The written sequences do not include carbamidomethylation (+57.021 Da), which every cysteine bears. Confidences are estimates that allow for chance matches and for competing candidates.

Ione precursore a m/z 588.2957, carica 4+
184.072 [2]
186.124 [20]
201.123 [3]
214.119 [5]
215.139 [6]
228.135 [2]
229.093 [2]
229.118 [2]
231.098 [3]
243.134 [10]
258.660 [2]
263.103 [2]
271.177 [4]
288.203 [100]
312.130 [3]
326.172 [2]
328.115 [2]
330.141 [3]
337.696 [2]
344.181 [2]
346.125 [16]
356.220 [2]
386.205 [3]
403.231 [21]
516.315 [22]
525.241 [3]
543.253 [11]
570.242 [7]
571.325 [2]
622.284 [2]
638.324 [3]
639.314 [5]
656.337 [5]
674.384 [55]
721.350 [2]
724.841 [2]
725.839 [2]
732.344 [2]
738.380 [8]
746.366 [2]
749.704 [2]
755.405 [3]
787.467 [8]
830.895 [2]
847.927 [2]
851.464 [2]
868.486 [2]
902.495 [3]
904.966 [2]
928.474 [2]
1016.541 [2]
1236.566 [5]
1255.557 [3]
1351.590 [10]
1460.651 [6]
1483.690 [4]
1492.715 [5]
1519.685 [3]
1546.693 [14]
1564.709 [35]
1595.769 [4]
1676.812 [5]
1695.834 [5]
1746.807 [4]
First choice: no reliable match
Neutral mass: 2349.154 Da

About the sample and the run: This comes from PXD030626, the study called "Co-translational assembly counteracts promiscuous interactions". The origin of the sample is Saccharomyces cerevisiae. Sample details: material: affinity pull-down eluate. Proteolytic enzyme: trypsin. The instrument was Orbitrap Fusion Lumos. These are deconvoluted peaks, so an ion of higher charge, the precursor included, can appear at its 1+ m/z.